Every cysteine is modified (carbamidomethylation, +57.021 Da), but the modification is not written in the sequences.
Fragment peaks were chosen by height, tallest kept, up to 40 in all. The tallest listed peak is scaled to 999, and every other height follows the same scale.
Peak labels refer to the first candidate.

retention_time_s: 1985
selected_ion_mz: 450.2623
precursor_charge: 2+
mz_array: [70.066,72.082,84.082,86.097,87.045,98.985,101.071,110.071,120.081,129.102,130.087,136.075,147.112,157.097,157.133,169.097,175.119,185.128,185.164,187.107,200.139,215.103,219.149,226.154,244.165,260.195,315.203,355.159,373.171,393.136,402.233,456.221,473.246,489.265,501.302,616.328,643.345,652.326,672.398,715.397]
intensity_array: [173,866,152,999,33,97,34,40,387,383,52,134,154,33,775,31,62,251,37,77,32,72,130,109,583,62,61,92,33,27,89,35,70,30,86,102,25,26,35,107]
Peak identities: y1 +K = 147.112, y2 +P = 244.165, y3 +A = 315.203, y4 +S = 402.233, y5 +V = 501.302, y6 +D = 616.328, y7 +V = 715.397, b2 +AL = 185.128, y1-H2O = 129.102, y1-NH3 = 130.087, y2-H2O = 226.154, a2 = 157.133, int. AP = 169.097, int. VS = 187.107, int. VD = 215.103, int. DVSA = 373.171, Imm-P = 70.066, Imm-V = 72.082, Imm-K-NH3 = 84.082, Imm-L/I = 86.097
Proposed sequence: ALVDVSAPK
Reliability: firm
Next best: none
Molecular formula: C40H70N10O13; Theoretical neutral mass: 898.5124 Da; Precursor error: -2.6 ppm; Cleavages seen: 7 of 8; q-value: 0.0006; Organism: Homo sapiens

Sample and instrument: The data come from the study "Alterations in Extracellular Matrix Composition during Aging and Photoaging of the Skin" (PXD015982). The material is from Homo sapiens. The study examines how intrinsic aging and photoaging change the proteomic composition of the human dermal extracellular matrix. Skin from six donors in two groups (likely young and aged) was sampled at the hip, the inner arm (sun-protected) and the forearm (sun-exposed). Each sample was split into sequential cellular, soluble ECM and insoluble ECM fractions, which were analysed separately. Conditions of this sample: material: skin, forearm (sun-exposed). Enzyme used for proteolysis: trypsin. The data come from LTQ Orbitrap Velos.